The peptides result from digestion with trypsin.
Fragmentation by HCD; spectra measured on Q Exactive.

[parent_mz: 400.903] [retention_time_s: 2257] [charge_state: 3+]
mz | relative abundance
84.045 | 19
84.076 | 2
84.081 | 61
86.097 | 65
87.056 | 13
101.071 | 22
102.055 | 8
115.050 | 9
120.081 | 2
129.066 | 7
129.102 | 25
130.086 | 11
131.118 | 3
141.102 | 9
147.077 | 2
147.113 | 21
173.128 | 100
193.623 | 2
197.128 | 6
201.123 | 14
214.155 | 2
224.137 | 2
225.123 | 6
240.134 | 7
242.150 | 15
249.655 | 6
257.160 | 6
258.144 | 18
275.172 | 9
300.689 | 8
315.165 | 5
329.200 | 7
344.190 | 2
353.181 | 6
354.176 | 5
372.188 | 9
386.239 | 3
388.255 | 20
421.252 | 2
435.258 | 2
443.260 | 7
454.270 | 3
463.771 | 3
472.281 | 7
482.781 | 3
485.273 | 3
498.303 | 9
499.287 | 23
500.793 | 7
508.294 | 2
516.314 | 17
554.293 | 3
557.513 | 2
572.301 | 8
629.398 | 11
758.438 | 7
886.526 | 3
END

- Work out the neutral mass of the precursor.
  Subtract 1.00728 from the m/z and multiply the result by 3: 1199.687 Da.

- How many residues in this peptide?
  The peptide is 10 residues long.

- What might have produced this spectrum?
  SIEELLQIQK
Confidence: high, 90%
Lower-ranked matches: KKEAEQVLQK, very low, 5%

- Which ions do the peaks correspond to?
  147.113 [y1], 275.172 [y2], 388.255 [y3], 516.314 [y4], 629.398 [y5], 500.793 [y8^2], 201.123 [b2], 129.102 [y1-H2O], 130.086 [y1-NH3], 257.160 [y2-H2O], 258.144 [y2-NH3], 498.303 [y4-H2O], 499.287 [y4-NH3], 173.128 [a2], 214.155 [int LQ-CO], 242.150 [int LQ], 84.045 [Imm-E-H2O], 84.081 [Imm-K-NH3], 86.097 [Imm-L/I], 101.071 [Imm-Q], 102.055 [Imm-E]

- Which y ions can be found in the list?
  y1, y2, y3, y4, y5 and y8.

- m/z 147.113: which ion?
  The peak at m/z 147.113 belongs to y1, i.e. the last residue (K), charge 1+.